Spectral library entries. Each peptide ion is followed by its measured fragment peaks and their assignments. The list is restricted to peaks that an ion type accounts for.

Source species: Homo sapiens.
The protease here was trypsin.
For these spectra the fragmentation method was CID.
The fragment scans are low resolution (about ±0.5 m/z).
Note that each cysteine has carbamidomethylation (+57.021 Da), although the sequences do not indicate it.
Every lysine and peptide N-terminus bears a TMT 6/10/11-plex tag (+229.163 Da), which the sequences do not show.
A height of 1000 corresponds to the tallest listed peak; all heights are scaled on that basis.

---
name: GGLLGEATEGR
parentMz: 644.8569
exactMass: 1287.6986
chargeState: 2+
mz: [232.14,344.07,429.17,457.24,533.16,534.08,570.37,571.46,627.06,628.17,635.86,702.27,719.16,756.37,827.25,828.22,1057.34,1058.26,1114.47]
intensity: [215,90,88,78,214,63,211,87,675,93,1000,88,169,365,101,67,298,166,142]
assignment: ["y2","b2","a3","b3","y5","y5 iso1","b4","b4 iso1","b5","b5 iso1","p-H2O++","y7-NH3","y7","b6","b7","b7 iso1","b9","b9 iso1","b10"]
How sure: secure, 99%

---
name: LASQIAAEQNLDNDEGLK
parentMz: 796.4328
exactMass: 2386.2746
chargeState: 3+
mz: [376.21,472.17,546.49,562.30,624.14,675.22,684.95,742.22,787.74,884.41,949.93,1006.41,1019.40,1141.37]
intensity: [1000,153,261,156,176,253,638,291,274,210,143,166,311,168]
assignment: ["y1","y2-NH3","y3","b9-H2O++","y9++","y4","b11++","b5 or b12++","y12++","b7","b16++","b17++","y7","b9"]
How sure: secure, 99%